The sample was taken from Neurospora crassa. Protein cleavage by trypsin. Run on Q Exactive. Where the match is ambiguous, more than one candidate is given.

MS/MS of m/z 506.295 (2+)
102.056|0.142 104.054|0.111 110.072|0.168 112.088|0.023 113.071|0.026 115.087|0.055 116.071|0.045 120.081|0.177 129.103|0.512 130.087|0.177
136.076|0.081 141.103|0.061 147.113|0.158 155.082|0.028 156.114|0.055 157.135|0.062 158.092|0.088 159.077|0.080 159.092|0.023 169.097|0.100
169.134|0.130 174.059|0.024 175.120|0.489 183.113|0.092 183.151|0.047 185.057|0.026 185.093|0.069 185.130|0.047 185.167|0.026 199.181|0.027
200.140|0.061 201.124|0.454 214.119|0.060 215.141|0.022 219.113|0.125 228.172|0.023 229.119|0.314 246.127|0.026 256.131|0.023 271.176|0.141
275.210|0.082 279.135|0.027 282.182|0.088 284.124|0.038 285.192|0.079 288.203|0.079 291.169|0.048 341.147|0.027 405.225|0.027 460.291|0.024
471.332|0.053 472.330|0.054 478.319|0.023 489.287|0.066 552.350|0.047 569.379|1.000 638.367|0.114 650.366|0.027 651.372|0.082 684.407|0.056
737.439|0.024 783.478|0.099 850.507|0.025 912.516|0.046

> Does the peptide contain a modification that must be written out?
No, none.

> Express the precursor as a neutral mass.
It comes to 1010.575 Da, via (m/z − 1.00728) × 2.

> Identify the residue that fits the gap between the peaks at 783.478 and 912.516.
A residue mass of 129.043, that of glutamate (E), matches the observed gap of 129.038.

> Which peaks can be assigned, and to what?
  102.06 imm(E)
  112.09 imm(R-NH3)
  141.10 int. PA-CO
  157.14 int. AI-CO
  158.09 y1-NH3
  169.10 int. PA
  175.12 y1
  185.13 int. AI
  201.12 a2
  229.12 b2
  271.18 y2-NH3
  282.18 int. PAI
  284.12 int. DPA
  285.19 y5++
  288.20 y2
  472.33 y4
  552.35 y5-NH3
  569.38 y5
  684.41 y6
  783.48 y7
  912.52 y8

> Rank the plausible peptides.
VEVDPAILR
Chance of being right: 99%

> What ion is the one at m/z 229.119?
Ion: b2. m/z: 229.119. Corresponds to the first 2 residues (VE), charge 1+.

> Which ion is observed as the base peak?
m/z 569.379 is y5: the last 5 residues (PAILR), charge 1+.